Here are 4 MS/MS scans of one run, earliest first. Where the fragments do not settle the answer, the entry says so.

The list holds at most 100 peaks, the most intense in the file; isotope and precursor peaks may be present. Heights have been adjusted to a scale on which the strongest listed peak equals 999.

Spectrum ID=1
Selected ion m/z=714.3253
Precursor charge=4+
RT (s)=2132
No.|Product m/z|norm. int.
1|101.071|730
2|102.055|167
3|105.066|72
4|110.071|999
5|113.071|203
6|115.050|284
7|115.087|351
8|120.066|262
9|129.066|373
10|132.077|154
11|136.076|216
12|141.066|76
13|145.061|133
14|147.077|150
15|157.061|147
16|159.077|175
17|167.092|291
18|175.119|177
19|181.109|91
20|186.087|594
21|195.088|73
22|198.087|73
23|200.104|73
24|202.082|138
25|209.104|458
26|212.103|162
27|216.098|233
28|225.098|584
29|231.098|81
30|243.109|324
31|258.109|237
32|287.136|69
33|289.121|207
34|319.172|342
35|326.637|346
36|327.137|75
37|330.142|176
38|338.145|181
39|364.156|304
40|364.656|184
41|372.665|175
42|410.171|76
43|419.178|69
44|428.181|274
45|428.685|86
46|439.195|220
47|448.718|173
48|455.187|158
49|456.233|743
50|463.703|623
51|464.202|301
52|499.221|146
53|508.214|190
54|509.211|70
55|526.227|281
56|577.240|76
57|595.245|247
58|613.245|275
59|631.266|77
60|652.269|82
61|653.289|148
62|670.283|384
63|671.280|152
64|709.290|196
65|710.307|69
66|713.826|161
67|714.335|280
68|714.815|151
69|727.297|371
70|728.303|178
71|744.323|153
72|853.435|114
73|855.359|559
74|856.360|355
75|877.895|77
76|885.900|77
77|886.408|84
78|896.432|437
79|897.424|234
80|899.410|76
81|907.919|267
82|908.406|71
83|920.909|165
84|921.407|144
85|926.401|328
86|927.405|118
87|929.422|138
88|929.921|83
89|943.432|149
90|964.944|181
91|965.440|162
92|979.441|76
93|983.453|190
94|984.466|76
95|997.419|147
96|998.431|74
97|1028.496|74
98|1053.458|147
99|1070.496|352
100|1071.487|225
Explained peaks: 175.119 y1 | 319.172 y3 | 456.233 y4 | 209.104 b2 | 338.145 b3 | 439.195 b4 | 526.227 b5 | 670.283 b7 | 727.297 b8 | 364.156 b8^2 | 855.359 b9 | 428.181 b9^2 | 926.401 b10 | 463.703 b10^2 | 499.221 b11^2 | 508.214 b5-H2O | 595.245 b6-H2O | 652.269 b7-H2O | 326.637 b7-H2O^2 | 709.290 b8-H2O | 419.178 b9-H2O^2 | 455.187 b10-NH3^2 | 577.240 b13-H2O^2 | 181.109 a2 | 115.050 internal-GG | 141.066 internal-AS-H2O | 145.061 internal-SG | 159.077 internal-AS | 167.092 internal-HG-CO | 186.087 internal-GQ | 195.088 internal-HG | 198.087 internal-SQ-H2O | 200.104 internal-QA | 202.082 internal-SGG | 216.098 internal-SQ | 231.098 internal-ET | 243.109 internal-GGQ | 258.109 internal-QE | 330.142 internal-SGGQ | 101.071 imm(Q) | 102.055 imm(E) | 110.071 imm(H) | 327.137 b7-H2O^2 M+1 | 364.656 b8^2 M+1 | 428.685 b9^2 M+1 | 464.202 b10^2 M+1 | 728.303 b8 M+1 | 856.360 b9 M+1 | 927.405 b10 M+1
Best hit: HAETSSGGQAASSQEQ(+0.98)ARSSPGERHGSR via the M+1 peak (toss-up) / HAETSSGGQAASSQ(+0.98)EQARSSPGERHGSR via the M+1 peak (long shot) / HAETSSGGQAASSQEQARSSPGERHGSR via the M+2 peak (long shot)
Either deamidation, or the instrument picked a heavier isotope.

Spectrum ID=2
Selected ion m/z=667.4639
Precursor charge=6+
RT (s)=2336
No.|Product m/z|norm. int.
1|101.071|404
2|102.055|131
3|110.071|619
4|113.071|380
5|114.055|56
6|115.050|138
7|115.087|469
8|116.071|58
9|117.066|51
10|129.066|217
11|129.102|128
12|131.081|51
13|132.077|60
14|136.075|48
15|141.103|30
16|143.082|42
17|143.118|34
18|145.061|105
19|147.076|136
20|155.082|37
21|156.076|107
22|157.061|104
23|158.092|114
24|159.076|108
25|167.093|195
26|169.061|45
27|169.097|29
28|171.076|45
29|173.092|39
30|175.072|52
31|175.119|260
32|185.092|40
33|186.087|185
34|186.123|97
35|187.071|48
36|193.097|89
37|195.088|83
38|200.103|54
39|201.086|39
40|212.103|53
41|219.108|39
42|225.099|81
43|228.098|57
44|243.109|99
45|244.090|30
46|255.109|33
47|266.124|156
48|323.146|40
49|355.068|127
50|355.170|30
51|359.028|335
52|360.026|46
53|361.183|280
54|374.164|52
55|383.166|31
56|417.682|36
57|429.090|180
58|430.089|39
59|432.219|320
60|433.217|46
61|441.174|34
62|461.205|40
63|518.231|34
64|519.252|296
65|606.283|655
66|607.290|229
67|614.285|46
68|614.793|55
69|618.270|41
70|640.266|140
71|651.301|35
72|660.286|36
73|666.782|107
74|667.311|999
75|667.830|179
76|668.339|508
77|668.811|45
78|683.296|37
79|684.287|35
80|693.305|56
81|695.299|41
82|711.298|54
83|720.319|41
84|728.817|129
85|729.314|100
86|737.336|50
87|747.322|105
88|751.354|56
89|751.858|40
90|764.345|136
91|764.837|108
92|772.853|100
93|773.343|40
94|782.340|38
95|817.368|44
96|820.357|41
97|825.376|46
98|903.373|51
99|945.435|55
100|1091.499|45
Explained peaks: 175.119 y1 | 361.183 y3 | 432.219 y4 | 519.252 y5 | 606.283 y6 | 1091.499 y10 | 614.793 y11^2 | 737.336 y14^2 | 772.853 y15^2 | 129.066 b2 | 266.124 b3 | 323.146 b4 | 618.270 b7 | 747.322 b8 | 374.164 b8^2 | 417.682 b9^2 | 158.092 y1-NH3 | 945.435 y9-NH3 | 693.305 y13-NH3^2 | 728.817 y14-NH3^2 | 764.345 y15-NH3^2 | 903.373 b10-H2O | 101.071 a2 | 115.050 internal-GG | 115.087 internal-AA-CO | 117.066 internal-SG-CO | 131.081 internal-SA-CO | 143.082 internal-AA | 145.061 internal-SG | 147.076 internal-SS-CO | 157.061 internal-SS-H2O | 159.076 internal-SA | 167.093 internal-GH-CO | 169.061 internal-GE-H2O | 173.092 internal-AE-CO | 175.072 internal-SS | 186.087 internal-GQ | 187.071 internal-GE | 195.088 internal-GH | 200.103 internal-QA | 201.086 internal-AE | 225.099 internal-HS | 243.109 internal-GGQ | 244.090 internal-EN | 383.166 internal-SGTH | 441.174 internal-SSHE | 102.055 imm(E) | 110.071 imm(H) | 607.290 y6 M+1 | 729.314 y14-NH3^2 M+1
Best hit: AGHGHSAESSRQSGTHHAENSSGGQAASSHEQ(+0.98)ARSSAGER via the M+1 peak (very likely)

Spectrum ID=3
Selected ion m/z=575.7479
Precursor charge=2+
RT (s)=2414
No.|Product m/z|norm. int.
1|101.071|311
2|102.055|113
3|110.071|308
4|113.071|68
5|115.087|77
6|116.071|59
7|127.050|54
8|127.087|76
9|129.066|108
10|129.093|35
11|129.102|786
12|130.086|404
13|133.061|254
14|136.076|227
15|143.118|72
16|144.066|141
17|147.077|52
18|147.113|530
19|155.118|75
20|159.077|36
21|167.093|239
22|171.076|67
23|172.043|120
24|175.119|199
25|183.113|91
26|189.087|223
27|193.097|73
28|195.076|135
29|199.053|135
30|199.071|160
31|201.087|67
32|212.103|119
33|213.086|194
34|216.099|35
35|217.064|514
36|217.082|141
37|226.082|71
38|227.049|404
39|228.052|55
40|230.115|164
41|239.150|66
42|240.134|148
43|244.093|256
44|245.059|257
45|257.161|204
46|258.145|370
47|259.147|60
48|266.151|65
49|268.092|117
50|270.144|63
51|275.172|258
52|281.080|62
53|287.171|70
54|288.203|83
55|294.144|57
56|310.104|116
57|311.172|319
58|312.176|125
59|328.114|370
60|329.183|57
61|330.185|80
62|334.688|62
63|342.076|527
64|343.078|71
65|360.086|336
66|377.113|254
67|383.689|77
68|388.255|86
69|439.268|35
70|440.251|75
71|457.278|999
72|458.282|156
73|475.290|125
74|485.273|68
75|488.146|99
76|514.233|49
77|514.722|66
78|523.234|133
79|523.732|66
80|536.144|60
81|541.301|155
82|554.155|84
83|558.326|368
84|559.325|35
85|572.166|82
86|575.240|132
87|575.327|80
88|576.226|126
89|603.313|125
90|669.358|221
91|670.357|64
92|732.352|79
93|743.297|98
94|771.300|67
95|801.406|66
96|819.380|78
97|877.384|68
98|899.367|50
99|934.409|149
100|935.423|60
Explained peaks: 175.119 y1 | 288.203 y2 | 603.313 y4 | 732.352 y5 | 819.380 y6 | 934.409 y7 | 217.082 b2 | 199.071 b2-H2O | 189.087 a2 | 102.055 imm(E)
Best hit: DTDSEE(+57.02)EIR (long shot) / DTDSEEE(+57.02)IR (long shot)
These differ only in where the modification sits.

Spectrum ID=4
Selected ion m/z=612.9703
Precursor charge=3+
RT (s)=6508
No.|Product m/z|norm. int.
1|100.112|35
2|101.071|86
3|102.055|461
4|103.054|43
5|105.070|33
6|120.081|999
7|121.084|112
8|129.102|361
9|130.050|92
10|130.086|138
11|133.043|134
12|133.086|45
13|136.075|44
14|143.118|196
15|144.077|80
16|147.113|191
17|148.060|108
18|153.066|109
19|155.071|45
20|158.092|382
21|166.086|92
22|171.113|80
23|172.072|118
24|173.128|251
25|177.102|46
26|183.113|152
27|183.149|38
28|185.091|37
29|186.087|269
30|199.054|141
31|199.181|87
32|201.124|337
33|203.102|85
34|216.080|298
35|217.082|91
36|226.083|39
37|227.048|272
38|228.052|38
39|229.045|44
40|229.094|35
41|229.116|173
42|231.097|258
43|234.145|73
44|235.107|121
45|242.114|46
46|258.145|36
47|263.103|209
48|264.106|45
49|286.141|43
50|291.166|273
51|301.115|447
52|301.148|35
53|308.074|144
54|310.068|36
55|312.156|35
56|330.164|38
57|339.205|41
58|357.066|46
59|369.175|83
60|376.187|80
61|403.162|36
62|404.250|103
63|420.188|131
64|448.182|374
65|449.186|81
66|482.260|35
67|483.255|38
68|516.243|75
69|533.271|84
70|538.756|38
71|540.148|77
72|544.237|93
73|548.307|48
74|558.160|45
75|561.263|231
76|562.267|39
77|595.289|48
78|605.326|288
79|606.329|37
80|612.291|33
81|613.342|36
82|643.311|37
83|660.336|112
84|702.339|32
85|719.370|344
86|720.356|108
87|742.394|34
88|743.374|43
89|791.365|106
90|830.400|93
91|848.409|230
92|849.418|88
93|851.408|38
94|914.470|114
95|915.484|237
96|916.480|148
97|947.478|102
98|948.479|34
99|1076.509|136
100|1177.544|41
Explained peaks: 147.113 y1 | 234.145 y2 | 291.166 y3 | 404.250 y4 | 548.307 y6 | 605.326 y7 | 719.370 y8 | 848.409 y9 | 947.478 y10 | 186.087 b2 | 301.115 b3 | 448.182 b4 | 561.263 b5 | 660.336 b6 | 129.102 y1-H2O | 130.086 y1-NH3 | 702.339 y8-NH3 | 830.400 y9-H2O | 743.374 b7-H2O | 158.092 a2 | 420.188 a4 | 533.271 a5 | 143.118 internal-LG-CO | 144.077 internal-NG-CO | 171.113 internal-LG | 172.072 internal-NG | 173.128 internal-VT-CO | 183.113 internal-VT-H2O | 201.124 internal-VT | 203.102 internal-TE-CO | 229.094 internal-NGG | 229.116 internal-EV | 231.097 internal-TE | 235.107 internal-DF-CO | 258.145 internal-GSL | 263.103 internal-DF | 312.156 internal-VTE-H2O | 330.164 internal-VTE | 376.187 internal-DFL | 102.055 imm(E) | 120.081 imm(F) | 121.084 imm(F) M+1 | 264.106 internal-DF M+1 | 449.186 b4 M+1 | 562.267 b5 M+1 | 606.329 y7 M+1 | 849.418 y9 M+1 | 948.479 y10 M+1
Best hit: (+57.02)-GADFLVTEVENGGSLGSK (likely)

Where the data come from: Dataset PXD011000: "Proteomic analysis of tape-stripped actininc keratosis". The sample was obtained from Homo sapiens. Tape-stripped stratum corneum; RapiGest extraction with sonication and heating, TCEP reduction, iodoacetamide alkylation, trypsin digestion, Oasis HLB desalting; label-free LC-MS/MS on Q Exactive. Recorded for this sample: material: skin stratum corneum (tape strip); clinical group: normal skin. Protease: trypsin. Mass spectrometer: Q Exactive. Fragmentation method: HCD.